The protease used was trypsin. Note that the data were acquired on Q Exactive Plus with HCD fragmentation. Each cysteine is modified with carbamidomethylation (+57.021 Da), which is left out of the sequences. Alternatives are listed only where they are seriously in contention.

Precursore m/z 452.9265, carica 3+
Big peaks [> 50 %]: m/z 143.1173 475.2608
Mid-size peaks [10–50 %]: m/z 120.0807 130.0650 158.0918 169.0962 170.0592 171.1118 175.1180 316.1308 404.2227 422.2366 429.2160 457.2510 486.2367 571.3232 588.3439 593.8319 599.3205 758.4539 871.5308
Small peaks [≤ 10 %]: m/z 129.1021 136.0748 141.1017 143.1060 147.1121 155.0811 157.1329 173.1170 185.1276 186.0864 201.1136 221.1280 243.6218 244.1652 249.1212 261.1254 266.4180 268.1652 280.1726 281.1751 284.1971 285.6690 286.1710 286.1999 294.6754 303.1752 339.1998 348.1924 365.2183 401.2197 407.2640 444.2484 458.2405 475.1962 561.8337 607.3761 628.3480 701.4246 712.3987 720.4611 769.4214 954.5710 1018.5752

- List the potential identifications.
  1. GIPAM(ox)LGIIATQR | secure, 99%

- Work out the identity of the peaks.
  141.10,int PA-CO
143.12,a2
157.13,int IA-CO
158.09,y1-NH3
169.10,int PA
171.11,b2
175.12,y1
185.13,int IA
261.13,int M(ox)L
268.17,b3
284.20,int LGI
285.67,y5-H2O^2
294.68,y5^2
303.18,y2
316.13,int PAM(ox)
339.20,b4
404.22,y3
422.24,b5-CH4SO
429.22,int IPAM(ox)
457.25,y4-H2O
458.24,a5
475.26,y4
486.24,b5
561.83,y11-CH4SO^2
571.32,y5-NH3
588.34,y5
593.83,y11^2
599.32,b6
701.42,y6
758.45,y7
769.42,b8
871.53,y8
954.57,y9-CH4SO
1018.58,y9

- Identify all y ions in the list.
  y1, y2, y3, y4, y5, y6, y7, y8, y9 and y11.